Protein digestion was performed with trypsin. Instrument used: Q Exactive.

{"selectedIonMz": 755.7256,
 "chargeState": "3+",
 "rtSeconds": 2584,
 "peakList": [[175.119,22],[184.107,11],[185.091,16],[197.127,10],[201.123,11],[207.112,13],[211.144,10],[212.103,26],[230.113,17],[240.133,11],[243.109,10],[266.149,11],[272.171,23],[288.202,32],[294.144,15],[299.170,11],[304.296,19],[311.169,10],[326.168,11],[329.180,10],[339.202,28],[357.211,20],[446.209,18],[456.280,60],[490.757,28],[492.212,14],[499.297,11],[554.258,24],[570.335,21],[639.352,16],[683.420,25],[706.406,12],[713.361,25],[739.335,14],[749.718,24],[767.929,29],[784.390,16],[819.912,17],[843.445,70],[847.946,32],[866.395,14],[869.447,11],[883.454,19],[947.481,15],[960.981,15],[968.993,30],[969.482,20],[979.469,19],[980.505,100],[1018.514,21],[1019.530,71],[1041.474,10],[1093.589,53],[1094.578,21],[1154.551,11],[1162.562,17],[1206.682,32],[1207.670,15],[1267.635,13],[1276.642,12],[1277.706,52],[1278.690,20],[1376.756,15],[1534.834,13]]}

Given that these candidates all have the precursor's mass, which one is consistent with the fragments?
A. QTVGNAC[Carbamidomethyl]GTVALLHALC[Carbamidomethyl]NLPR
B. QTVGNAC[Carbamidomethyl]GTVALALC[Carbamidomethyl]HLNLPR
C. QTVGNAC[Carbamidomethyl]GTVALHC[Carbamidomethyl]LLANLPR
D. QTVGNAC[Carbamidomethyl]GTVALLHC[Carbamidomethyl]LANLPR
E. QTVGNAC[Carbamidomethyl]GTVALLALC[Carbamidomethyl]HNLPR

Select D (QTVGNAC[Carbamidomethyl]GTVALLHC[Carbamidomethyl]LANLPR). The number of matched b and y ions is 19 for A, 16 for B, 18 for C, 21 for D and 18 for E.

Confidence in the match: near certain, 99%
Assignments:
- y1, 175.119
- TV internal, 201.123
- LP internal, 211.144
- b2-H2O, 212.103
- b2, 230.113
- GNA internal, 243.109
- y2, 272.171
- LAN internal, 299.170
- b3-H2O, 311.169
- b3, 329.180
- y8(2+), 490.757
- y4, 499.297
- b6-NH3, 554.258
- y5, 570.335
- y11(2+), 639.352
- y6, 683.420
- prec-H2O(3+), 749.718
- y14(2+), 767.929
- y7, 843.445
- y15(2+), 847.946
- y16(2+), 883.454
- y18(2+), 968.993
- y8, 980.505
- y19(2+), 1018.514
- b11-H2O, 1041.474
- y9, 1093.589
- b12-H2O, 1154.551
- y10, 1206.682
- b13-H2O, 1267.635
- y11, 1277.706
- y12, 1376.756
- y14, 1534.834